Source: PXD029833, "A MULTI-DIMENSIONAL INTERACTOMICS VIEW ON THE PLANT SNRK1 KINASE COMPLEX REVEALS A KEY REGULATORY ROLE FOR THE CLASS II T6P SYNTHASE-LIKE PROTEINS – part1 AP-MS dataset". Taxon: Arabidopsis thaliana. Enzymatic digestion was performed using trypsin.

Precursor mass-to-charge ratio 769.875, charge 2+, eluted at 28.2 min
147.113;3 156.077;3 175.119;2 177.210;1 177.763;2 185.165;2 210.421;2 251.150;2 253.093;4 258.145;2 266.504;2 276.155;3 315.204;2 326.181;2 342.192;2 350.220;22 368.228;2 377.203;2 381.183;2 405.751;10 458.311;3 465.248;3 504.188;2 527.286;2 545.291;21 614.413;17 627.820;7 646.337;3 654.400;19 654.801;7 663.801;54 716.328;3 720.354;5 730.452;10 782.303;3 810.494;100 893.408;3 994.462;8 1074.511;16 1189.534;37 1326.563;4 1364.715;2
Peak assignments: {"147.113": "y1", "185.165": "a2", "251.150": "internal-IH", "253.093": "internal-HN(deam)", "258.145": "y2-H2O", "276.155": "y2", "350.220": "b3", "377.203": "y3", "465.248": "b4", "527.286": "y5-H2O", "545.291": "y5", "646.337": "y6", "654.801": "y13-H2O²⁺", "663.801": "y13²⁺", "720.354": "y14²⁺", "893.408": "b9", "994.462": "b10", "1074.511": "y11", "1189.534": "y12"}
Top hit: VIHN(deam)GGEGQTPATEK (confidence 99%)
Mods: deamidation on N4
Explained intensity: 50%
Backbone bonds with an ion: 9 of 14
Observed mass: 1537.735 Da
Residues whose order the peaks leave open: G5-Q9, P11-A12